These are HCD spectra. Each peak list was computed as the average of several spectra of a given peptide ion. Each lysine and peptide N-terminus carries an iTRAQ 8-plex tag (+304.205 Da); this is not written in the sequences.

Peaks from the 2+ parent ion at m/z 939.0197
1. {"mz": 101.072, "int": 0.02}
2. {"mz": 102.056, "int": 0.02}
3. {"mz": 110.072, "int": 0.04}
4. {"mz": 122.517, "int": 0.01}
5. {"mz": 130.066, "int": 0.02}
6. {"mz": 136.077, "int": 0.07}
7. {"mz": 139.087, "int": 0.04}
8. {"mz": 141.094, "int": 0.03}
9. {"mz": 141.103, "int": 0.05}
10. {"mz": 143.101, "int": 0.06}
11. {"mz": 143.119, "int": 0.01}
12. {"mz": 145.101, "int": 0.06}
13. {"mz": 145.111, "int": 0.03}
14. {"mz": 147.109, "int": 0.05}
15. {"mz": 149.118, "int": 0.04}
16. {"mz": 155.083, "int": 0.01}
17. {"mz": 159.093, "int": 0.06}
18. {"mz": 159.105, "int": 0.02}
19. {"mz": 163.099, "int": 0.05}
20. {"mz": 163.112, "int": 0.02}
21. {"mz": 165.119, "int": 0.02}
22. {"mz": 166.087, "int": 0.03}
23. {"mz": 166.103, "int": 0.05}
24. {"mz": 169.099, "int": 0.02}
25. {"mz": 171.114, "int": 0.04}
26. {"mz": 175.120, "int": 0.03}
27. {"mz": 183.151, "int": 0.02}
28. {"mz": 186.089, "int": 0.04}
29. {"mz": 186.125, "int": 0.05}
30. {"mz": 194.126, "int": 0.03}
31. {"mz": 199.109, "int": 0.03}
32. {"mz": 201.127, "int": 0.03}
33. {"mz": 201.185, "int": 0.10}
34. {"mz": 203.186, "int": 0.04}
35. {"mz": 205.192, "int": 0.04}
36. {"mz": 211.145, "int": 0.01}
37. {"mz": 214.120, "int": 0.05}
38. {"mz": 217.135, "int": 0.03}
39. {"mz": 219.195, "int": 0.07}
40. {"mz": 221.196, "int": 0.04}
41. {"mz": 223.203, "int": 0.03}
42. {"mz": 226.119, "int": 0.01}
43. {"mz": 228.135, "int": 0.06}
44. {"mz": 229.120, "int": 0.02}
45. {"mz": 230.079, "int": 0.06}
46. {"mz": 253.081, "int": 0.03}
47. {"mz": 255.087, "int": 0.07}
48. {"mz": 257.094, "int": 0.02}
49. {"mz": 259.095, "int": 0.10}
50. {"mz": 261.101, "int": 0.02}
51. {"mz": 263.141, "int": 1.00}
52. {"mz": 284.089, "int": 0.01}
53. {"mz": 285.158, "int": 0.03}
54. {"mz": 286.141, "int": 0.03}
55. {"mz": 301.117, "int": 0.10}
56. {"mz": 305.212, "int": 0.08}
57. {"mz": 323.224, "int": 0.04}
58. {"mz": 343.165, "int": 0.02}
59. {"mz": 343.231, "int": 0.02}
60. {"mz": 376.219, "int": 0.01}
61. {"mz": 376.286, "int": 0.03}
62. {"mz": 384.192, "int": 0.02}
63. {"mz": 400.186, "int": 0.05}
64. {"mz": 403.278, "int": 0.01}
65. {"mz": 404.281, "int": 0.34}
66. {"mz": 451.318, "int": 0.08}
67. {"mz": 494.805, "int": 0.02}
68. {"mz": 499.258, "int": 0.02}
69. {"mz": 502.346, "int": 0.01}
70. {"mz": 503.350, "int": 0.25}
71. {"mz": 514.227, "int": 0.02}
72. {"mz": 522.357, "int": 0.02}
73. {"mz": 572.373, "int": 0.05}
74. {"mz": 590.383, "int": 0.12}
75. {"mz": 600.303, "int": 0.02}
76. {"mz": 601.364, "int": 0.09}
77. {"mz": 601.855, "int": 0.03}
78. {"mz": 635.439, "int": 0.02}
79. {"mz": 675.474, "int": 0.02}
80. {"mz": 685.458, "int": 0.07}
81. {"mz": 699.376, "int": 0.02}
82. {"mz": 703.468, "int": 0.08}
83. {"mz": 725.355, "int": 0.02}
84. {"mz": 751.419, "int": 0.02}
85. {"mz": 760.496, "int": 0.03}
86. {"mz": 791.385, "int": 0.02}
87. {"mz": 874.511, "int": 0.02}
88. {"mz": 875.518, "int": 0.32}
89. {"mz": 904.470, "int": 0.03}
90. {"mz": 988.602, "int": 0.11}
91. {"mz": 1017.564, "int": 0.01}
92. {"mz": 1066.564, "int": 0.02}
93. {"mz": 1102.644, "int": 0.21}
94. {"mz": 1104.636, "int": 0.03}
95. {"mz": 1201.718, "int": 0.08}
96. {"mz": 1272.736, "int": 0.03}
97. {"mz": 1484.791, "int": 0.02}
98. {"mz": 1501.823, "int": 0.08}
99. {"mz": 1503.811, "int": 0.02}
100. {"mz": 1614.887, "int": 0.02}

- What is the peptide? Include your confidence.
  VVSIGDINVANDLPF
Est. probability: 0.99
Competing matches: none

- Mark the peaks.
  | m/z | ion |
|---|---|
| 263.141 | y2 |
| 404.281 | b1 |
| 875.518 | b6 |
| 503.350 | b2 |
| 1102.644 | b8 |
| 590.383 | b3 |
| 988.602 | b7 |
| 301.117 | int AND |
| 703.468 | b4 |
| 305.212 | whole tag |
| 1501.823 | b12 |
| 1201.718 | b9 |
| 685.458 | b4-H2O |
| 228.135 | int IN |
| 230.079 | int ND |
| 186.125 | int NV-CO |
| 400.186 | int GDIN |
| 572.373 | b3-H2O |
| 214.120 | int NV |
| 186.089 | int AN |
| 171.114 | int IG |
| 760.496 | b5 |
| 201.127 | int SI |
| 286.141 | int IGD |
| 376.286 | a1 |
| 166.087 | y1 |
| 285.158 | int NVA |
| 1272.736 | b10 |
| 183.151 | int LP-CO |
| 343.165 | int DIN |
| 229.120 | int DI |
| 1614.887 | b13 |
| 1484.791 | b12-NH3 |
| 675.474 | a4 |
| 376.219 | y3 |
| 143.119 | int IG-CO |
| 211.145 | int LP |

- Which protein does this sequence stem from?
  2-dehydro-3-deoxyphosphooctonate aldolase (kdsA, P0A715), residues 5 to 19.